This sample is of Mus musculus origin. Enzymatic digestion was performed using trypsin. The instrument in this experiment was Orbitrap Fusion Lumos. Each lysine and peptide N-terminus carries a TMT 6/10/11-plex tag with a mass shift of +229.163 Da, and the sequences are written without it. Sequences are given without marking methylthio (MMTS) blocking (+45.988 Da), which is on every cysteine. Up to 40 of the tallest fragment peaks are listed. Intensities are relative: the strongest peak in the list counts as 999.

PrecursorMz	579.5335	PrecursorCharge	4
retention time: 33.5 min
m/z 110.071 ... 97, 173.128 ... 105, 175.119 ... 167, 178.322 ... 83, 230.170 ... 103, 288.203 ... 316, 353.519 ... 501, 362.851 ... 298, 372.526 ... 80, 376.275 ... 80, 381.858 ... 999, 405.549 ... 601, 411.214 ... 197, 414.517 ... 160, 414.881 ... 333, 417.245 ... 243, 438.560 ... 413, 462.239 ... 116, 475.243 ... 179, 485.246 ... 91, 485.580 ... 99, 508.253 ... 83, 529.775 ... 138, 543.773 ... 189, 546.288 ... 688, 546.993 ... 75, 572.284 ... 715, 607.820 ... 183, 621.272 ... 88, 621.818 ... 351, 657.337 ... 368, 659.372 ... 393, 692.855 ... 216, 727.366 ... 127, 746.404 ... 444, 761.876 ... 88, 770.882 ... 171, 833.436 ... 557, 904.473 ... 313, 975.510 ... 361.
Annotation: imm(H) 110.071; y1 175.119; whole tag 230.170; y2 288.203; b5-H3PO4++ 411.214; b8+++ 414.517; y3 417.245; b6-H3PO4++ 475.243; b7-H3PO4++ 543.773; y4 546.288; b8-H3PO4++ 572.284; b8++ 621.272; b9-H3PO4++ 621.818; b10-H3PO4++ 657.337; y5 659.372; b11-H3PO4++ 692.855; y6 746.404; y7 833.436; y8 904.473; y9 975.510
Sequences that fit:
* NHS[+79.9663]RDQHGVAASSLEELR 99%
PTMs: phosphorylation on S3 | Molecular formula: C89[13C]4H153N31[15N]O35P | Monoisotopic mass: 2314.1018 Da | Precursor mass error: +1.3 ppm | Share of listed intensity explained: 57% | Source protein: DNA fragmentation factor subunit alpha (Dffa, O54786) | Neutral mass: 2314.105 Da | Residues whose order the peaks leave open: N1-G8